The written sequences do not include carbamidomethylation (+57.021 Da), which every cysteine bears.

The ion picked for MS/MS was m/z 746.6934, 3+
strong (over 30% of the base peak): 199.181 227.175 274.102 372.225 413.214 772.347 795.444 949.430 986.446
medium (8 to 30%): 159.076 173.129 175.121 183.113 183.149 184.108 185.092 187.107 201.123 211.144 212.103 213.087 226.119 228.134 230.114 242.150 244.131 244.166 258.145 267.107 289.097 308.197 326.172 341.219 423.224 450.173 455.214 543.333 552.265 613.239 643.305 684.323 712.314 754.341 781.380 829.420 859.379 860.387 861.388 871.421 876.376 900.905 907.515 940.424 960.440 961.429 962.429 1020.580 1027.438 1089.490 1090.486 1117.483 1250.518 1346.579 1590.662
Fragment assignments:
- 183.149: internal-PI-CO
- 184.108: internal-NP-CO
- 199.181: a2+
- 211.144: internal-PI
- 212.103: internal-NP
- 227.175: b2+
- 228.134: internal-LN
- 230.114: internal-TQ
- 258.145: y2-H2O+
- 267.107: internal-EH
- 308.197: internal-PPI
- 326.172: internal-PID
- 341.219: b3+
- 413.214: y3+
- 423.224: internal-PPID
- 455.214: internal-PIDE
- 552.265: internal-PPIDE
- 643.305: y5+
- 684.323: internal-PIDETQ
- 754.341: y6-H2O+
- 772.347: y6+
- 871.421: y7+
- 900.905: y15++
- 940.424: y16-H2O++
- 949.430: y16++
- 986.446: y8+
- 1117.483: y9+
- 1346.579: y11+
- 1590.662: y13+
Call: LLNPPIDETQMDVETEHEK - near certain, 99%
Mods: none
Calculated monoisotopic mass: 2237.0522 Da
Precursor error: +2.8 ppm
Intensity explained: 54%
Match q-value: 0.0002
Protein match: Intron-binding protein aquarius (emb-4, Q9U1Q7)
Location: 1396-1414
Species: Caenorhabditis elegans
Residues the ladder does not order: P5-I6, D7-E8, T9-Q10, T15-E16, H17-K19

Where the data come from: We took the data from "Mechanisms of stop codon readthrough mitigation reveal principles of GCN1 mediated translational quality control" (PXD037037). Organisms in this study: Caenorhabditis elegans and Homo sapiens. Protein cleavage by trypsin. Measured on Q Exactive HF (HCD).